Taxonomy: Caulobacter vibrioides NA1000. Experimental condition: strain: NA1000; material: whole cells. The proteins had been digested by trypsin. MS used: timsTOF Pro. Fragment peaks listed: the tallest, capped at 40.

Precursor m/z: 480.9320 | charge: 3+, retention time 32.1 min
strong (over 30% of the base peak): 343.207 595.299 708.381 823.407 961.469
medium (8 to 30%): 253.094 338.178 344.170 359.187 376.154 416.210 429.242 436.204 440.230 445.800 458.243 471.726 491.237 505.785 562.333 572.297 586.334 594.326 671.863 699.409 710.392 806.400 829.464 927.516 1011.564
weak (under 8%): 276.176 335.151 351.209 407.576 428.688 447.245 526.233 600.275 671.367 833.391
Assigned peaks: y3 (343.21), y4 (458.24), y5 (586.33), y6 (699.41), y8 (927.52), y10++ (594.33), y12++ (671.37), y4-H2O (440.23)
Potential peptides:
  VGPLM[+15.9949]VEIKDPAR (confidence 0.99)
Chemical formula: C63H109N17O19S; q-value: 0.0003; Precursor neutral mass: 1439.774 Da; Residues the ladder does not order: G2-P3, L4-M5, V6-E7, P11-R13